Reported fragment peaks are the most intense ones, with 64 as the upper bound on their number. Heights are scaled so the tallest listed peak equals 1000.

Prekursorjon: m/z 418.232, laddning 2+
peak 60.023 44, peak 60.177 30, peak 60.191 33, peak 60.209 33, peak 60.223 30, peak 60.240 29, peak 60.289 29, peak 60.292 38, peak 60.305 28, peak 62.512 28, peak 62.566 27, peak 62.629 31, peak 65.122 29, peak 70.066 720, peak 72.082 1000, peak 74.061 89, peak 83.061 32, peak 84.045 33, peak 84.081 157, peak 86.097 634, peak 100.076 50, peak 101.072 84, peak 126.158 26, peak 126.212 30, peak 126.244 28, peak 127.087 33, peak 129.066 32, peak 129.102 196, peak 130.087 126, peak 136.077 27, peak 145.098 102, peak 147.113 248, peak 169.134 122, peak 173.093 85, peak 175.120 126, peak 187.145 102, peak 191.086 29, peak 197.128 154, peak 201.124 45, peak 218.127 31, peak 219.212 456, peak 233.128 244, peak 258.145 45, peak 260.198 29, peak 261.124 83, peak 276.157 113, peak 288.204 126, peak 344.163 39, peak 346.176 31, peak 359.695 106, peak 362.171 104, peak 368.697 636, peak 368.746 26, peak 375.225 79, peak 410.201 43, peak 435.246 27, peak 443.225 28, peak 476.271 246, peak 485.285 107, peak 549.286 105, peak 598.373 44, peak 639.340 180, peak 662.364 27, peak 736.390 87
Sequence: VPYTVEK
Match probability: 0.99
Modified residues: none
Calculated monoisotopic mass: 834.4487 Da
Share of listed intensity explained: 63%
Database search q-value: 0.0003
Precursor neutral mass: 834.449 Da
Explained peaks: 72.082 = imm. V, 70.066 = imm. P, 368.697 = y6^2, 147.113 = y1, 476.271 = y4, 233.128 = int PY-CO, 129.102 = y1-H2O, 639.340 = y5, 84.081 = imm. K-NH3, 197.128 = b2, 130.087 = y1-NH3, 169.134 = a2, 276.157 = y2, 359.695 = y6-H2O^2, 362.171 = int PYT, 74.061 = imm. T, 736.390 = y6, 261.124 = int PY, 375.225 = y3, 258.145 = y2-H2O, 201.124 = int TV, 344.163 = int PYT-H2O, 84.045 = imm. E-H2O, 443.225 = b4-H2O, 136.077 = imm. Y

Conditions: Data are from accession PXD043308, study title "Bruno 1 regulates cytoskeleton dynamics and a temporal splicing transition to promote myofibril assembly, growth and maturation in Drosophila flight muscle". Organism(s): Drosophila melanogaster. Experimental condition: material: flight muscle. Proteins were cut into peptides with trypsin. Run on Q Exactive HF, fragmented with HCD.